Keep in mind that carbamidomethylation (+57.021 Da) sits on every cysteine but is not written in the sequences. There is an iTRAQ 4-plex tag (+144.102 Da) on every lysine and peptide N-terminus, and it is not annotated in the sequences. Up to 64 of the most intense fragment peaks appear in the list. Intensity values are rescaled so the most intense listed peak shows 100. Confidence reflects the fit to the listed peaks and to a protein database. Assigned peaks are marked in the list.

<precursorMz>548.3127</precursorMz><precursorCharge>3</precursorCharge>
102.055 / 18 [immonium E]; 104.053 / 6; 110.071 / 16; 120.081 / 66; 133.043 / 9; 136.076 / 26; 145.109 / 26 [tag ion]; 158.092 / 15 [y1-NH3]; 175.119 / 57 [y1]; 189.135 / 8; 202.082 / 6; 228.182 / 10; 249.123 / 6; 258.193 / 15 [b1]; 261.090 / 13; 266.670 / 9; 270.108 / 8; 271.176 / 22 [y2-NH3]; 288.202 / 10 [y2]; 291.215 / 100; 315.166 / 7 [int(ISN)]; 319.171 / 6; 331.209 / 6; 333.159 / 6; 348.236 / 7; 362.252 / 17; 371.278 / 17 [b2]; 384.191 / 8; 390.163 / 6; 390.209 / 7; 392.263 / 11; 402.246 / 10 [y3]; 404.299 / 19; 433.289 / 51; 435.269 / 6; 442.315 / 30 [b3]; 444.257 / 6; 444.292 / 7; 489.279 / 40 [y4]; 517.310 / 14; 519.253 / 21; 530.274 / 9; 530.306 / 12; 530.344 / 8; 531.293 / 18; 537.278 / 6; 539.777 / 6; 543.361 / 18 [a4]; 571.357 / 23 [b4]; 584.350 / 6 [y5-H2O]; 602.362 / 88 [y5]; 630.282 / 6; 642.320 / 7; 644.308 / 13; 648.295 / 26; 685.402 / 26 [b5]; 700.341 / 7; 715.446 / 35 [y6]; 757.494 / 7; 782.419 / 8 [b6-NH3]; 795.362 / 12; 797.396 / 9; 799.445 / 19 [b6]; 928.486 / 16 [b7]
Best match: LLAENNEIISNIR
Probability: 0.99
Alternatives: n/a
Elemental formula: C68[13C]3H123N20[15N]O23
Theoretical neutral mass: 1641.9172 Da
Error: -0.5 ppm
Cleavages seen: 12 of 12
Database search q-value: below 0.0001
Organism: Mus musculus
Observed mass: 1641.916 Da
Order taken from the database: none

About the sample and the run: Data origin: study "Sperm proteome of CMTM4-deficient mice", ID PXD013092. Source species: Mus musculus. Recorded for this sample: material: sperm; itraq mix: Cmtm4 knockout and wild type. Digestion: trypsin. Mass spectrometer: Q Exactive.